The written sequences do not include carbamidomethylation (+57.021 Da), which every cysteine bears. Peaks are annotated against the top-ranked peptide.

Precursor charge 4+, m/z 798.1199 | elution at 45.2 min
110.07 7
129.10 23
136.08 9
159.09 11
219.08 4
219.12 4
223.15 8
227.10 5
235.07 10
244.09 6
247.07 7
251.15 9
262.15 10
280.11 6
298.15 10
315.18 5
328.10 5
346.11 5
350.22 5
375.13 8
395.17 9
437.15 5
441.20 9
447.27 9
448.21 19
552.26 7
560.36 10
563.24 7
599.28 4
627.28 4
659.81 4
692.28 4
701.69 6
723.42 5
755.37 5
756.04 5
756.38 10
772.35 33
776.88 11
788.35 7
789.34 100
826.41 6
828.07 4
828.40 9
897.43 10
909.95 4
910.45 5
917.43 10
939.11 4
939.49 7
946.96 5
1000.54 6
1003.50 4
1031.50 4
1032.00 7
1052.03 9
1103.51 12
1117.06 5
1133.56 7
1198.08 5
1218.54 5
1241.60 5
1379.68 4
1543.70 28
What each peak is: y2 +SR 262.15 | y4 +GE 448.21 | y5 +N[Deamidated] 563.24 | y6 +E 692.28 | y7 +P 789.34 | y7^2+ 395.17 | y8 +K 917.43 | y9 +W 1103.51 | y9^2+ 552.26 | y10 +D 1218.54 | y13 +PEV 1543.70 | y13^2+ 772.35 | y15^2+ +HI 897.43 | y16^2+ +V 946.96 | y17^2+ +L 1003.50 | y18^2+ +P 1052.03 | y18^3+ 701.69 | y19^2+ +Y 1133.56 | y19^3+ 756.04 | y21^2+ +TD 1241.60 | y21^3+ 828.07 | y24^3+ +SM[Oxidation]V 939.11 | b2 +MD 247.07 | b3 +Q 375.13 | a2 219.08 | int. HI-28 223.15 | int. PE 227.10 | int. SM[Oxidation] 235.07 | int. DQ 244.09 | int. HI 251.15 | int. WK 315.18 | int. LVH 350.22 | int. PEVD 441.20 | int. PLVH 447.27 | int. PLVHI 560.36 | int. PEVDW 627.28 | int. PEVDWK 755.37 | imm H 110.07 | imm Y 136.08 | imm W 159.09 | y19^3+ isotope 756.38 | y21^3+ isotope 828.40
Peptide call: MDQSM[Oxidation]VTDYPLVHIPEVDWKPEN[Deamidated]GESR
Match probability: 0.99
Chemical formula: C138H209N35O48S2; Calculated monoisotopic mass: 3188.4431 Da; Precursor error: +2.3 ppm; Matched intensity: 76%; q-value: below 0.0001

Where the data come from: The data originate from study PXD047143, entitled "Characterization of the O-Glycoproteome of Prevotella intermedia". The sample under study is from Prevotella intermedia ATCC 25611 = DSM 20706. Recorded for this sample: strain: ATCC 25611. Proteins were subjected to digestion with trypsin. Instrument | Orbitrap Fusion Lumos.